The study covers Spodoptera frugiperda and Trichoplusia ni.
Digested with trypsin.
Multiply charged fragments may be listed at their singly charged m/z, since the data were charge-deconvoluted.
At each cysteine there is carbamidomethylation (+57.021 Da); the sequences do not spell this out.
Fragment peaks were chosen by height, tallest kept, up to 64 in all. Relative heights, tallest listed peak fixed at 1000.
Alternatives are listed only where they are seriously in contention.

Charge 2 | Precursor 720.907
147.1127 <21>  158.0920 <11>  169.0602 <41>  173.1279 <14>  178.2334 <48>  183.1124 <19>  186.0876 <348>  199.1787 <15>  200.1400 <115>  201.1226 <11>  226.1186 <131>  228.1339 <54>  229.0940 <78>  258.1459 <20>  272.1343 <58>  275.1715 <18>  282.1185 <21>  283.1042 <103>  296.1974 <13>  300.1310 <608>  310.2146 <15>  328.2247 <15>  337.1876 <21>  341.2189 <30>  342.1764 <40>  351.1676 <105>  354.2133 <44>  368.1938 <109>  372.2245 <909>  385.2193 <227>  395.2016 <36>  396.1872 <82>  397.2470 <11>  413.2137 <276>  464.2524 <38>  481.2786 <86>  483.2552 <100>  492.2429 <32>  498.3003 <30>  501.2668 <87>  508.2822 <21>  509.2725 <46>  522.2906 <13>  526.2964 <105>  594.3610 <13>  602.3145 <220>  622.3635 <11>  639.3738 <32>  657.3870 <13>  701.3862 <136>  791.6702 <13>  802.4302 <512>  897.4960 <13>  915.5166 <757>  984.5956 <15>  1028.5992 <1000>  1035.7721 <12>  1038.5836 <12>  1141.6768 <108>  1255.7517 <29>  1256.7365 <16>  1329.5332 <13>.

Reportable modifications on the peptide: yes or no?
No modifications to list.

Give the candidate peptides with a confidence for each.
ANNIIITVTEPQK (very high)

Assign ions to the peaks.
147.1127 -> y1; 275.1715 -> y2; 372.2245 -> y3; 501.2668 -> y4; 602.3145 -> y5; 701.3862 -> y6; 802.4302 -> y7; 915.5166 -> y8; 1028.5992 -> y9; 1141.6768 -> y10; 186.0876 -> b2; 300.1310 -> b3; 413.2137 -> b4; 526.2964 -> b5; 258.1459 -> y2-NH3; 354.2133 -> y3-H2O; 483.2552 -> y4-H2O; 897.4960 -> y8-H2O; 169.0602 -> b2-NH3; 282.1185 -> b3-H2O; 283.1042 -> b3-NH3; 395.2016 -> b4-H2O; 396.1872 -> b4-NH3; 508.2822 -> b5-H2O; 509.2725 -> b5-NH3; 158.0920 -> a2; 272.1343 -> a3; 385.2193 -> a4; 498.3003 -> a5; 173.1279 -> int. TV-CO; 183.1124 -> int. TV-H2O; 200.1400 -> int. NI-CO; 201.1226 -> int. TV; 226.1186 -> int. PQ; 228.1339 -> int. NI; 229.0940 -> int. NN; 310.2146 -> int. IIT-H2O; 328.2247 -> int. IIT; 341.2189 -> int. NII; 342.1764 -> int. NNI